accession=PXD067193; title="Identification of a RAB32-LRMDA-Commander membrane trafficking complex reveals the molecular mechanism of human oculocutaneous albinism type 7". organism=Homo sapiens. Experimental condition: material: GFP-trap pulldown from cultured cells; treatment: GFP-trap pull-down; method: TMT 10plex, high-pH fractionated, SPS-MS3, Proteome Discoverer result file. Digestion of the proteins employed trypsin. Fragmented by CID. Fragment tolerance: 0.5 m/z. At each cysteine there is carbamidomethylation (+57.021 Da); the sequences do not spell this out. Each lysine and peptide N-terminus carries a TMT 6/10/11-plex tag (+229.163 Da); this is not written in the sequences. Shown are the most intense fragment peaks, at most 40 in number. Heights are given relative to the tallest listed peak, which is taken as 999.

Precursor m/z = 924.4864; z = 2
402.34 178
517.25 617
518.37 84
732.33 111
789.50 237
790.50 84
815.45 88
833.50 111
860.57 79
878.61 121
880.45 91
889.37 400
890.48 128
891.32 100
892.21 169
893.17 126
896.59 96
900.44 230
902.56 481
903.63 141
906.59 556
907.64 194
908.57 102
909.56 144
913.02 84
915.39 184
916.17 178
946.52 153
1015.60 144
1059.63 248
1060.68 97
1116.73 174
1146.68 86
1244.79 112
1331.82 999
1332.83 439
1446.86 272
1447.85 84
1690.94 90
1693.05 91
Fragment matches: 789.50 [y(7)], 902.56 [y(8) +L], 1015.60 [y(9) +L], 1116.73 [y(10) +T], 1244.79 [y(12) +GA], 1331.82 [y(13) +S], 1446.86 [y(14) +D], 402.34 [b(2) +GD], 732.33 [b(6)], 833.50 [b(7) +T], 946.52 [b(8) +L], 1059.63 [b(9) +L], 1146.68 [b(10) +S], 815.45 [b(7)-H2O], 517.25 [b(3) or y(4)], 915.39 [parent-H2O++], 790.50 [y(7) 13C], 903.63 [y(8) 13C], 1060.68 [b(9) 13C], 1332.83 [y(13) 13C], 1447.85 [y(14) 13C]
Matches:
#1 GDDSGATLLSANQTLR (0.99)
Modified residues: only the fixed ones; Monoisotopic mass: 1846.9588 Da; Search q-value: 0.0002; Organism: Homo sapiens; Observed mass: 1846.958 Da; Stretches of unproven order: G1-D2, G5-A6, A11-R16